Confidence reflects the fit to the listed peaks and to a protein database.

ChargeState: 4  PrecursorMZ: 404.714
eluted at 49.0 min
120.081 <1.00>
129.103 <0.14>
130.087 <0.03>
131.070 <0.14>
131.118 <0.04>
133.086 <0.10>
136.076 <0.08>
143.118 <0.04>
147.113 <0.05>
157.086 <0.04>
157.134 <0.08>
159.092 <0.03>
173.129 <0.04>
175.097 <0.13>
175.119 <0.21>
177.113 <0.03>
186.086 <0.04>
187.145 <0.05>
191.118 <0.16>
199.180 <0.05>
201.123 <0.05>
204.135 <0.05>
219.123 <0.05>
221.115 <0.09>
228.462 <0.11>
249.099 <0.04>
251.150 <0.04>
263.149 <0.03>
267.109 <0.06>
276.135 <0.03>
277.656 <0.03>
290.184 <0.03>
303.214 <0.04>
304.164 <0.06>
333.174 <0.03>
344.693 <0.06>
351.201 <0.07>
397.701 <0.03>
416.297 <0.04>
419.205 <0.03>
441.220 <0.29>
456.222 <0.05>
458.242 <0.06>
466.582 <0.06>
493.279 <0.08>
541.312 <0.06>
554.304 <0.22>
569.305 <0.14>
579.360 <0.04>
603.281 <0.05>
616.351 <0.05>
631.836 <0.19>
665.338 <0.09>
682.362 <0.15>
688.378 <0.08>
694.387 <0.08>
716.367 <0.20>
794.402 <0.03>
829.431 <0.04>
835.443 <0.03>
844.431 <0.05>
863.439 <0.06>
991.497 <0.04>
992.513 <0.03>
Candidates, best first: {"AFDRPSLFQIHER": "very high"}
Modifications: none
Theoretical neutral mass: 1614.8267 Da
Explained intensity: 49%
Bond coverage: 7 of 12
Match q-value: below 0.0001
Protein match: Zinc finger protein 564 (ZNF564, Q8TBZ8)
Organism: Homo sapiens
Assignments:
* 120.081 = immonium F
* 441.220 = y3
* 554.304 = y4
* 175.119 = y1
* 191.118 = a2
* 682.362 = y5
* 221.115 = y3^2+
* 665.338 = y5-17
* 304.164 = y2
* 267.109 = int(HE)
* 466.582 = y11^3+
* 456.222 = int(DRPS)
* 201.123 = int(SL)
* 251.150 = int(IH)
* 249.099 = int(HE-18)
* 829.431 = y6
* 173.129 = int(SL-28)
* 277.656 = y4^2+
* 276.135 = int(FQ)
* 419.205 = int(FDR)
* 333.174 = y5-17^2+

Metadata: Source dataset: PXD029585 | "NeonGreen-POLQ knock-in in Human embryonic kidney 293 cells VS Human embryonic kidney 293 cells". Species of origin: Homo sapiens. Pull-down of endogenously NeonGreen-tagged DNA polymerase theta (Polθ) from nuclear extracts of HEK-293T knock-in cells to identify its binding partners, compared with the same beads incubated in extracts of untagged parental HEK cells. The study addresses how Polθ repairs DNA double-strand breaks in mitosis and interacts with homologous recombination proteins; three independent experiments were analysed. Experimental condition: strain: HEK-293T; material: nuclear extract; extract: mNeonGreen-Trap immunoprecipitation. Cleaved with trypsin. Instrument: Orbitrap Exploris 480; fragmentation: HCD.